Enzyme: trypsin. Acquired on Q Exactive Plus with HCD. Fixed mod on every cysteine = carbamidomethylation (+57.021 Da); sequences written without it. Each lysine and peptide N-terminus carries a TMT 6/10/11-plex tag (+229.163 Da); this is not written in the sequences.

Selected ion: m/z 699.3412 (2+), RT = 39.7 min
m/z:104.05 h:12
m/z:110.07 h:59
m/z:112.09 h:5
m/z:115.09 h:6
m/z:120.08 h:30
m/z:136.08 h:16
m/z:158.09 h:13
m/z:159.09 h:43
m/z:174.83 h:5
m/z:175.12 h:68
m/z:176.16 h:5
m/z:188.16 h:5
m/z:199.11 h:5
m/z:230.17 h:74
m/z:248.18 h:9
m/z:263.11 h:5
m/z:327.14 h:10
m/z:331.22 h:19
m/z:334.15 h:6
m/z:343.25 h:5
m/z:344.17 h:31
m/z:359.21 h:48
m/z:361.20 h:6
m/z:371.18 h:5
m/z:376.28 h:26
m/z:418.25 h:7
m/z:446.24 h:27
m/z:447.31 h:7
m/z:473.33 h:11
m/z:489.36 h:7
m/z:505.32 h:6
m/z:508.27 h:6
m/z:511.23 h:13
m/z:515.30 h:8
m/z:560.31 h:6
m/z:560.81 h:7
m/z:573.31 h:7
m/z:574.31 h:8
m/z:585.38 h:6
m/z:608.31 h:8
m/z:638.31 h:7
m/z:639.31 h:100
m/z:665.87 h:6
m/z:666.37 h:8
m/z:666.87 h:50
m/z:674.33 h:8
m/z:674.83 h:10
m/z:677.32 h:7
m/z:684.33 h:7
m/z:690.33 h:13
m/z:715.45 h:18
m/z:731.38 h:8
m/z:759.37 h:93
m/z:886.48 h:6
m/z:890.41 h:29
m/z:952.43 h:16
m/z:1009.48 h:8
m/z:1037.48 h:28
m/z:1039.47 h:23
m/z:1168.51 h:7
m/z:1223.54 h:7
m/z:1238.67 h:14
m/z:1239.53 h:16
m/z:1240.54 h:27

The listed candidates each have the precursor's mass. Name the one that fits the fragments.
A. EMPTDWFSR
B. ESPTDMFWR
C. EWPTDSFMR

Which one? B, ESPTDMFWR.

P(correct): 0.99
Ions assigned:
  175.12 y1
  361.20 y2
  508.27 y3
  639.31 y4
  952.43 y7
  1039.47 y8
  359.21 b1
  446.24 b2
  759.37 b5
  890.41 b6
  1037.48 b7
  158.09 y1-NH3
  344.17 y2-NH3
  331.22 a1
  418.25 a2
  515.30 a3
  731.38 a5
  1009.48 a7
  690.33 parent-H2O 2+
  199.11 int. PT
  334.15 int. FW
  104.05 imm(M)
  112.09 imm(R-NH3)
  120.08 imm(F)
  159.09 imm(W)
  230.17 tag ion